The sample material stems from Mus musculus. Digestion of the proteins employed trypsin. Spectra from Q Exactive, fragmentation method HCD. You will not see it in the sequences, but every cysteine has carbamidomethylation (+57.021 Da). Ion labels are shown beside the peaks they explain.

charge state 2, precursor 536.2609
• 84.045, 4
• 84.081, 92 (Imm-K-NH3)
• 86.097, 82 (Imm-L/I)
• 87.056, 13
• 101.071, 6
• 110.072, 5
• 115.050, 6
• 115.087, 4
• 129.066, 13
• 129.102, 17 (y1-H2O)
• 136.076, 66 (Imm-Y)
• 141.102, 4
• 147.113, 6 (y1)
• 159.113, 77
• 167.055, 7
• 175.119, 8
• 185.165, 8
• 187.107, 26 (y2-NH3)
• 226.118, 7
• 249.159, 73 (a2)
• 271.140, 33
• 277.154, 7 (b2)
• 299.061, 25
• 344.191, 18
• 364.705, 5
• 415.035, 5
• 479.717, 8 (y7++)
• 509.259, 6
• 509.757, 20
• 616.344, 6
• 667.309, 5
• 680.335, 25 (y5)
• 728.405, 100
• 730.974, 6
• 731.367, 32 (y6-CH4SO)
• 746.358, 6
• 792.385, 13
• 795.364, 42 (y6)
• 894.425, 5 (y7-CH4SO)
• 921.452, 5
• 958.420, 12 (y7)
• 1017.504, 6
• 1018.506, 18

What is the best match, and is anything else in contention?
LYDSM[Oxidation]K[GG]GK - 0.99

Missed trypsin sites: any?
The peptide contains none.

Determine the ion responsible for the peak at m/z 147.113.
It is y1 at m/z 147.113: the last residue (K), charge 1+.

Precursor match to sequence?
m/z calculated: 536.2606. Resulting error: +0.6 ppm.

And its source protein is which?
Annexin A2 (Anxa2, P07356), residues 274 to 281.